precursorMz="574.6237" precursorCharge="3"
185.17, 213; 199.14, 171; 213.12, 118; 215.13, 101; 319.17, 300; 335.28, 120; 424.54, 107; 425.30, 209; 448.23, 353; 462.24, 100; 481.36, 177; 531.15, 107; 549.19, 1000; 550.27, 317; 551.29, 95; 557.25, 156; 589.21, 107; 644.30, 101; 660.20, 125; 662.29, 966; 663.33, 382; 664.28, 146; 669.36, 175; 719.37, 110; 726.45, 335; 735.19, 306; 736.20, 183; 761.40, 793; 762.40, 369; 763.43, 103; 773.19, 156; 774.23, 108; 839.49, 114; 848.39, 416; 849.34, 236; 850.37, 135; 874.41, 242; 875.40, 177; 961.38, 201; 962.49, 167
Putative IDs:
  C[+305.0682]LAAALIVLTESGR [85%]
  other [15%]
Mods: glutathionylation on C1; Elemental formula: C71H124N20O25S2; Monoisotopic mass: 1720.8488 Da; Protein's organism: Homo sapiens; Observed mass: 1720.849 Da; Order not fixed by the main ion series: C1-A5, S12-R14
Explained peaks: 319.17 y3; 448.23 y4; 481.36 b7^2; 531.15 y5-H2O or b8^2; 549.19 y5; 550.27 y5 iso1; 644.30 y6-H2O; 662.29 y6; 663.33 y6 iso1; 735.19 b5; 736.20 b5 iso1; 761.40 y7; 762.40 y7 iso1; 848.39 b6; 849.34 b6 iso1; 874.41 y8; 961.38 b7

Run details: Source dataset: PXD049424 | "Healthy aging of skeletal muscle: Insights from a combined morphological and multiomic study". The origin of the sample is Homo sapiens. Sample details: material: skeletal muscle biopsy; clinical group: healthy (no neuromuscular disorder); extract: whole tissue protein lysate, tryptic digest. Proteolysis: trypsin. How were the spectra acquired? On Orbitrap Fusion Lumos, using HCD. Fragment masses are of low resolution, good to about 0.5 m/z.